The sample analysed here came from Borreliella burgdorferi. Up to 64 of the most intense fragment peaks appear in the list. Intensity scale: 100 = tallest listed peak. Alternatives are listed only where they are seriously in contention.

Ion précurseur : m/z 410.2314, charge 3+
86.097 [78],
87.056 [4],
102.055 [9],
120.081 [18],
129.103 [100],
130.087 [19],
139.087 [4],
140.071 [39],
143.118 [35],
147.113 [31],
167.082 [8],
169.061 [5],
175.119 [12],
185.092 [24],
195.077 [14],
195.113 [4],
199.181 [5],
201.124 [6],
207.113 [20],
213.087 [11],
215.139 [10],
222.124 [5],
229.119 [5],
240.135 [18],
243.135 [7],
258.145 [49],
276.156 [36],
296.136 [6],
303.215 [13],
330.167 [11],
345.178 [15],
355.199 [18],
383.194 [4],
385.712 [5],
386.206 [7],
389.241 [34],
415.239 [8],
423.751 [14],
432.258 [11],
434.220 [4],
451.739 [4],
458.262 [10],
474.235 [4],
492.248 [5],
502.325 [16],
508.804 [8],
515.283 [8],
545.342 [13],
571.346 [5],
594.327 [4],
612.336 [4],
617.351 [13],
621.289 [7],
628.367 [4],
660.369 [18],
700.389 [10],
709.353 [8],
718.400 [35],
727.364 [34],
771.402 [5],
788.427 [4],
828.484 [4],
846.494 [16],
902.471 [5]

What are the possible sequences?
[Glu->pyro-Glu]-ETGIKTDLIEK (very strong, 99%)

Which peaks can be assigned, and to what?
86.097 → Imm-L/I
102.055 → Imm-E
129.103 → y1-H2O
130.087 → y1-NH3
147.113 → y1
185.092 → a2
195.077 → b2-H2O
201.124 → internal-DL-CO
213.087 → b2
215.139 → internal-IE-CO
229.119 → internal-DL
243.135 → internal-IE
258.145 → y2-H2O
276.156 → y2
330.167 → internal-TDL
345.178 → internal-KTD
355.199 → a4
383.194 → b4
389.241 → y3
415.239 → y7-NH3^2
423.751 → y7^2
458.262 → internal-IKTD
502.325 → y4
508.804 → y9^2
594.327 → b6-H2O
612.336 → b6
617.351 → y5
700.389 → y6-H2O
709.353 → b7-H2O
718.400 → y6
727.364 → b7
828.484 → y7-H2O
846.494 → y7

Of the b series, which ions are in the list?
b2, b4, b6 and b7.

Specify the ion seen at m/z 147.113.
That peak, m/z 147.113, is y1: the last residue (K), charge 1+.